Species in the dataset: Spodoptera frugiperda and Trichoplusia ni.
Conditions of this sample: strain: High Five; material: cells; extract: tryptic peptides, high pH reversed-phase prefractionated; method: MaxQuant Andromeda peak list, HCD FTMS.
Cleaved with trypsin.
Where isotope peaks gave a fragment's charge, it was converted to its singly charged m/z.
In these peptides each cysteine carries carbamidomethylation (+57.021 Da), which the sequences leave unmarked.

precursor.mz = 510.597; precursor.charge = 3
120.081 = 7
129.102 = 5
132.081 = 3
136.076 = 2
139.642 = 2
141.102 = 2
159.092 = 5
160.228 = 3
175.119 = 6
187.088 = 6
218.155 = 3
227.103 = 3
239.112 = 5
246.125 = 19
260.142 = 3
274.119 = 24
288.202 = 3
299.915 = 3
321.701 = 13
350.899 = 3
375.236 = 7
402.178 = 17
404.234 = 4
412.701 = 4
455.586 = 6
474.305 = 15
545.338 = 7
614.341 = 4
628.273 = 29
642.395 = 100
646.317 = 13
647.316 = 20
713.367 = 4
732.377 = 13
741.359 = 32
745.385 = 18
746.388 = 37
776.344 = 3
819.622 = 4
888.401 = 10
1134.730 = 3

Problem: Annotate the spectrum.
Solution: 136.076 is immonium Y, 175.119 is y1, 227.103 is internal PE, 239.112 is b2, 321.701 is y6^2, 375.236 is y3, 402.178 is b3, 474.305 is y4, 545.338 is y5, 628.273 is b5, 642.395 is y6, 713.367 is a6, 741.359 is b6, 888.401 is b7

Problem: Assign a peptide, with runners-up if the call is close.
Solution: THYPELM(+15.99)PAVLSR, 99%

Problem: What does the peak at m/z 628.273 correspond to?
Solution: The peak at m/z 628.273 is assigned to b5, which represents the first 5 residues (THYPE), charge 1+.